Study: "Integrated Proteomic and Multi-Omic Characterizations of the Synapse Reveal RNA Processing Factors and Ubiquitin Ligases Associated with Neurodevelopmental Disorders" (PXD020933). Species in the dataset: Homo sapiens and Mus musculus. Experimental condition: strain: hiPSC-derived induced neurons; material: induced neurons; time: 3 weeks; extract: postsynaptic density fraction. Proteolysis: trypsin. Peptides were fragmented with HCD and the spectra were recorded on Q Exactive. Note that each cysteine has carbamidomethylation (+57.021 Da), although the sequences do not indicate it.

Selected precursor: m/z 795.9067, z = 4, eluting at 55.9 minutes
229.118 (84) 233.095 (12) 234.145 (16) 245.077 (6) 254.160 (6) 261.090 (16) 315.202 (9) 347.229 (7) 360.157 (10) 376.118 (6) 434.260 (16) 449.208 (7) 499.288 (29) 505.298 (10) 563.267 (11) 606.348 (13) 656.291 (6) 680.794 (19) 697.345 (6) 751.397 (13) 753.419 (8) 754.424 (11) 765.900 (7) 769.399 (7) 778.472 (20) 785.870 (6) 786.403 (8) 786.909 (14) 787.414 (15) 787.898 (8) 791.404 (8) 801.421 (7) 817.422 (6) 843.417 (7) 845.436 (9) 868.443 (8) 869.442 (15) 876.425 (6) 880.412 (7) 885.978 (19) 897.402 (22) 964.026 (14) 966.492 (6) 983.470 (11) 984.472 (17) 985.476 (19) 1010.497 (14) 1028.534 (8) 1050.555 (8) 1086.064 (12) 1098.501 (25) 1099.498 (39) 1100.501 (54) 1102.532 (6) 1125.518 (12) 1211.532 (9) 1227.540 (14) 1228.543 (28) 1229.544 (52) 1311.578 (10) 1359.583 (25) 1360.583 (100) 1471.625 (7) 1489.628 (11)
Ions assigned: 254.160: b2 | 315.202: y3 | 449.208: b8++ | 499.288: y5 | 563.267: b10++ | 656.291: b12++ | 751.397: y14++ | 791.404: prec-H2O++++ | 885.978: y17++ | 897.402: b8 | 964.026: y19++ | 1010.497: b9 | 1028.534: y20++ | 1050.555: y10 | 1086.064: y21++ | 1125.518: b10 | 1311.578: b12
Proposed sequence: RPTPNDDTLDEGVGLVHSNIATEHIPSPAK [90%]
PTMs: none
Chemical formula: C136H218N40O48
Mass error: +4.1 ppm
Intensity explained: 20%
Bond coverage: 11 of 29
Protein match: Hydroxymethylglutaryl-CoA synthase, cytoplasmic (HMGCS1, Q01581)
Protein positions: 469-498
Species: Homo sapiens
Observed mass: 3179.598 Da
Order taken from the database: R1-P2, T3-T8, G14-V16, H17-I20, A21-I25, P26-S27, P28-K30